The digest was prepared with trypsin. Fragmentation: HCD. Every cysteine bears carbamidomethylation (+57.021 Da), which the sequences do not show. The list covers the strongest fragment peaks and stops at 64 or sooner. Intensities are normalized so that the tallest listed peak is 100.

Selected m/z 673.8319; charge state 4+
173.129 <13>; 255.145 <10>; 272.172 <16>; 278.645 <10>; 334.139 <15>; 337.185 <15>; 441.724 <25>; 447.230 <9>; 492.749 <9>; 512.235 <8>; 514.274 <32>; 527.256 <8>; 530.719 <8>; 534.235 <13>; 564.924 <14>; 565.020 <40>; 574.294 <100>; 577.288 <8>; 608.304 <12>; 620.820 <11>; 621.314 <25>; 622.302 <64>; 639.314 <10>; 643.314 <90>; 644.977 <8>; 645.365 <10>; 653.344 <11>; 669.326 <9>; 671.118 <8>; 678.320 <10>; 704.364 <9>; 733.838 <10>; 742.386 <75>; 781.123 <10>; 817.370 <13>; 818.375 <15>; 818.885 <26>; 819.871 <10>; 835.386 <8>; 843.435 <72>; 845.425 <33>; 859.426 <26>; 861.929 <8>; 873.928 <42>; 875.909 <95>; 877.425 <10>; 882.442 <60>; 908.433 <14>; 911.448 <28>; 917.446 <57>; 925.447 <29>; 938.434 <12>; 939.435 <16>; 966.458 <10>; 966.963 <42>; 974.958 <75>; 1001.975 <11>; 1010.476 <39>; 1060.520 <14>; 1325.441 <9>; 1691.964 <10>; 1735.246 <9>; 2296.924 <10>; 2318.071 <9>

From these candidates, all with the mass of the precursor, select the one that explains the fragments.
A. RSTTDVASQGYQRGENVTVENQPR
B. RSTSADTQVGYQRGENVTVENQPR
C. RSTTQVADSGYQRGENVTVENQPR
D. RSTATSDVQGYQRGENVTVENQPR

Best fit: C
Matched b and y ions: 11 for A, 10 for B, 16 for C and 10 for D.

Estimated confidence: very high, 99%
Fragment annotation:
255.145	y2-17
272.172	y2
278.645	b5-18(2+)
337.185	b6(2+)
514.274	y4
574.294	b5
643.314	y5
669.326	precursor-18(4+)
742.386	y6
818.885	b15(2+)
843.435	y7
845.425	y14(2+)
859.426	b8
873.928	y15(2+)
875.909	b16(2+)
908.433	y16-18(2+)
917.446	y16(2+)
925.447	b17(2+)
966.963	b18-18(2+)
974.958	y17(2+)
1010.476	y18(2+)